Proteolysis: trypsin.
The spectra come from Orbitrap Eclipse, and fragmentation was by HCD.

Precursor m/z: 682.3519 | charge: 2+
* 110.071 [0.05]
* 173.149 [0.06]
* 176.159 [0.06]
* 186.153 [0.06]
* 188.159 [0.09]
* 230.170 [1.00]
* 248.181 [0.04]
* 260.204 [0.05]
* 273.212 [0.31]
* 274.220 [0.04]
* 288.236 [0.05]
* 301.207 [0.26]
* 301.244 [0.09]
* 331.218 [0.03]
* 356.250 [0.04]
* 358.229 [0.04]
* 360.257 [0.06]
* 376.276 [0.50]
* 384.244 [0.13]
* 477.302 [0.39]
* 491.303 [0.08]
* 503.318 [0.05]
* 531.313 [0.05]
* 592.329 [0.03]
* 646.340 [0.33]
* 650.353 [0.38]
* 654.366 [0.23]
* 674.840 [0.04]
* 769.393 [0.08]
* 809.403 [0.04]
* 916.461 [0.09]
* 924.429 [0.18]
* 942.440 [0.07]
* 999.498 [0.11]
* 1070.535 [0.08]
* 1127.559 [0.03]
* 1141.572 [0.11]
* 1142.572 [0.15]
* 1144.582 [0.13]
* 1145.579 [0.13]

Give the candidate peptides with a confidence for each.
[TMT6plex]-AM[Oxidation]FDYDK[TMT6plex]
ID confidence: high

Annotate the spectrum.
whole tag 230.170, a1 273.212, b1 301.207, y1 376.276, b2-64 384.244, y2 491.303, b3-64 531.313, b4-64 646.340, p-64^2+ 650.353, y3 654.366, y4 769.393, b5-64 809.403, y5 916.461, b6-64 924.429, y6-64 999.498

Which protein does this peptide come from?
Disks large homolog 2 (Dlg2, Q91XM9), residues 543 to 549.